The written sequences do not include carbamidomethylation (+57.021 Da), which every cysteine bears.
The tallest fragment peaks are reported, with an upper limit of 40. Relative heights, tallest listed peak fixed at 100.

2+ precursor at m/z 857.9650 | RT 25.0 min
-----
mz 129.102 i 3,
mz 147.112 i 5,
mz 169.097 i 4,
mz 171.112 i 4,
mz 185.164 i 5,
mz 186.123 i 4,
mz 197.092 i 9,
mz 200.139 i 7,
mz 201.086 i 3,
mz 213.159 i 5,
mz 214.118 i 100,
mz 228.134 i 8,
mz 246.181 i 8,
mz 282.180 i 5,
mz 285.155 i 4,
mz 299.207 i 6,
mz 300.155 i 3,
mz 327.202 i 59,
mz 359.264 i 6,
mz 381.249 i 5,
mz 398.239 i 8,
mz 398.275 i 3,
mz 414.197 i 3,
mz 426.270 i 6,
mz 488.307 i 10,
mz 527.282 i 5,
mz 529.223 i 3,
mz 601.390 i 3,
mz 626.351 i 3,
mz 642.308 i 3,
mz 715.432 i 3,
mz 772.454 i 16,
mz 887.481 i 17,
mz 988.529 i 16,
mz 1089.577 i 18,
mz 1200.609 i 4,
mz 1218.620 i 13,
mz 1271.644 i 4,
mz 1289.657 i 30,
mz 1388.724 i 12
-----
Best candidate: VNIVAETTN(deam)GNIEIVK
Assignment confidence: firm
Modifications: deamidation on N9
Elemental formula: C74H127N19O27
Monoisotopic mass: 1713.9149 Da
Precursor error: +0.3 ppm
Explained intensity: 94%
Cleavages seen: 14 of 15
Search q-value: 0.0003
Organism: Acetivibrio thermocellus
Neutral mass: 1713.915 Da
Fragment assignments:
y1	147.112
y2	246.181
y3	359.264
y4	488.307
y5	601.390
y6	715.432
y7	772.454
y8	887.481
y9	988.529
y10	1089.577
y11	1218.620
y12	1289.657
y13	1388.724
b2	214.118
b3	327.202
b4	426.270
b6	626.351
y1-H2O	129.102
y11-H2O	1200.609
y12-H2O	1271.644
b2-NH3	197.092
a2	186.123
a3	299.207
a4	398.275
internal VA	171.112
internal IV-CO	185.164
internal NI-CO	200.139
internal AE	201.086
internal IV	213.159
internal NI	228.134
internal GNI	285.155
internal VAE	300.155
internal NIVA	398.239
internal GNIE	414.197

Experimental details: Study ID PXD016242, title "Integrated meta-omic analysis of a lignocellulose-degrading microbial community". Recorded for this sample: organism: SEM1b microbial consortium (Ruminiclostridium thermocellum, Coprothermobacter proteolyticus, Methanothermobacter thermautotrophicus and others); material: cells from culture; medium: spruce cellulose medium; time: 18 h. Digestion was done with trypsin. MS instrument: Q Exactive | fragmentation: HCD.